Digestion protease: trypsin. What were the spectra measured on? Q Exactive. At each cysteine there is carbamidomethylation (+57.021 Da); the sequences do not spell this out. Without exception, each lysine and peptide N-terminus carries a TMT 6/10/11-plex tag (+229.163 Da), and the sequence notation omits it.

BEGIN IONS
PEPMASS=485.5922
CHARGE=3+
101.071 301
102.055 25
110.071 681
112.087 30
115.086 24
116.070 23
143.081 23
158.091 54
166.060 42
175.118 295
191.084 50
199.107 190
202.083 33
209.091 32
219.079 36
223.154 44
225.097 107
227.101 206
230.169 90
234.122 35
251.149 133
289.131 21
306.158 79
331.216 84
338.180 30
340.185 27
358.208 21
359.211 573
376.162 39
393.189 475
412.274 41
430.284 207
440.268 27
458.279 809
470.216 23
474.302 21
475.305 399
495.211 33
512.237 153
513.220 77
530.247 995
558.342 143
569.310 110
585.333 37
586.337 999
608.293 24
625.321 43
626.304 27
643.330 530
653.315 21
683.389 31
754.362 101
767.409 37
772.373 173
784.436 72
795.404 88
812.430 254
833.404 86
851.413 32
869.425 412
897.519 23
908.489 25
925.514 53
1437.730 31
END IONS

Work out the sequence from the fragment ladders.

Precursor (3+) at m/z 485.5922: neutral mass 1453.755 Da.

y series, reading in from the C-terminus, initial value water plus a proton (19.018):
y1 175.118: +156.100 = R
y2 306.158: +131.040 = M
y3 393.189: +87.031 = S
y4 530.247: +137.058 = H
y5 643.330: +113.083 = L/I
y6 772.373: +129.043 = E
y7 869.425: +97.052 = P
Difference between MH+ and the last y ion: 585.34 = an open gap

The b series is read from the N-terminus and starts from a proton (1.007):
b1 359.211: +358.204 = E with the terminal +229.16
b2 458.279: +99.068 = V
b3 586.337: +128.058 = Q
b4 683.389: +97.052 = P
b5 812.430: +129.041 = E
b6 925.514: +113.084 = L/I

The sequence assigned to this spectrum is EVQPELHSMR, and its computed mass is 1453.755 Da. The mass differences alone cannot distinguish L from I.

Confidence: 99%
Assigned peaks:
mz,ion
101.07,imm. Q
102.06,imm. E
110.07,imm. H
112.09,imm. R-NH3
158.09,y_1-NH3
175.12,y_1
191.08,internal SM-CO
199.11,internal PE-CO
209.09,internal PE-H2O
219.08,internal SM
223.15,internal LH-CO
225.10,internal HS
227.10,internal PE
230.17,cleaved tag
251.15,internal LH
289.13,y_2-NH3
306.16,y_2
331.22,a_1
338.18,internal LHS
340.19,internal PEL
359.21,b_1
376.16,y_3-NH3
393.19,y_3
430.28,a_2
440.27,b_2-H2O
458.28,b_2
512.24,y_4-H2O
513.22,y_4-NH3
530.25,y_4
558.34,a_3
569.31,b_3-NH3
586.34,b_3
625.32,y_5-H2O
626.30,y_5-NH3
643.33,y_5
683.39,b_4
754.36,y_6-H2O
772.37,y_6
784.44,a_5
795.40,b_5-NH3
812.43,b_5
851.41,y_7-H2O
869.43,y_7
897.52,a_6
908.49,b_6-NH3
925.51,b_6